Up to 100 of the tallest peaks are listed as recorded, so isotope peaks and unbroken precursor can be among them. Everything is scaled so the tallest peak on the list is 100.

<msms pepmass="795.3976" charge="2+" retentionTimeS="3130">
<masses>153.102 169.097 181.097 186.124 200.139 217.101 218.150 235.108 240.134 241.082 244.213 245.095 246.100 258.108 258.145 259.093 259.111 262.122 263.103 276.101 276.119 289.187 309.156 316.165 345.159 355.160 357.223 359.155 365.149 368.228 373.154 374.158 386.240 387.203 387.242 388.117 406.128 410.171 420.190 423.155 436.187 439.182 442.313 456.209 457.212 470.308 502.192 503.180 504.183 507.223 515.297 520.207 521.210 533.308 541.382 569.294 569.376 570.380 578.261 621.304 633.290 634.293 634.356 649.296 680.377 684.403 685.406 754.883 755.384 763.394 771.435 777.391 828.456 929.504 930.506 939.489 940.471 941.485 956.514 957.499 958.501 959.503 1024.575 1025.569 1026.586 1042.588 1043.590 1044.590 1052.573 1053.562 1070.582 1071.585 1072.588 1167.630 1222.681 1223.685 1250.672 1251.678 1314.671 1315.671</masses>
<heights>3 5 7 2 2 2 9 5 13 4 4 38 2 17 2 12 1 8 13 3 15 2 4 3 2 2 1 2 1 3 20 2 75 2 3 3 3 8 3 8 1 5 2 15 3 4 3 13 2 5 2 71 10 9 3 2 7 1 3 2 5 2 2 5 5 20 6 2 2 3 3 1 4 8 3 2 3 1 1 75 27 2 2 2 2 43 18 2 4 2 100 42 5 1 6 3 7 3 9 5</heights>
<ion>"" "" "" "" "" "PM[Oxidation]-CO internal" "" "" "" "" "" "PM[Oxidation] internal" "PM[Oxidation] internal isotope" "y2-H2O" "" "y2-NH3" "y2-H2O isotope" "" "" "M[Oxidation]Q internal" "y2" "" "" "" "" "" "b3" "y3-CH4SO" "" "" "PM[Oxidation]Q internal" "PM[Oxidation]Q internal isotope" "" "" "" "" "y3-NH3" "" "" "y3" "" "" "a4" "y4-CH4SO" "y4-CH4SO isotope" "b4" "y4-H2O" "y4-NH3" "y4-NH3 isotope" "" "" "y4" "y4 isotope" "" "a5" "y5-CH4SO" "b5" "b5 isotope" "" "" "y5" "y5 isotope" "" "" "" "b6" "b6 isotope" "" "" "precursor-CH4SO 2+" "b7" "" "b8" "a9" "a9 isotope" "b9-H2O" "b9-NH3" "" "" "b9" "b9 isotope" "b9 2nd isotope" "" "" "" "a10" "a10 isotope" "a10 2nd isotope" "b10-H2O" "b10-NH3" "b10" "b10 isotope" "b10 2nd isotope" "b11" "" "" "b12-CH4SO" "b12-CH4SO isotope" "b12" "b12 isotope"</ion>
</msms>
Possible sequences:
1. RVTIVDSGELPM[Oxidation]QE (0.99)
Elemental formula: C66H112N18O25S; Theoretical neutral mass: 1588.7767 Da; Precursor error: +2.5 ppm; Measured neutral mass: 1588.781 Da; Order not fixed by the main ion series: R1-T3, Q13-E14

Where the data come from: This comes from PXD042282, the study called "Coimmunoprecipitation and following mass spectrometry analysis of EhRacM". The sample comes from Entamoeba histolytica HM-1:IMSS. Conditions of this sample: strain: HM-1:IMSS; material: trophozoites; genotype: HA-EhRacM overexpression; treatment: DSP crosslinking; medium: BIS medium; extract: anti-HA co-immunoprecipitation eluate. The digest was prepared with trypsin. Run on Orbitrap Fusion Lumos.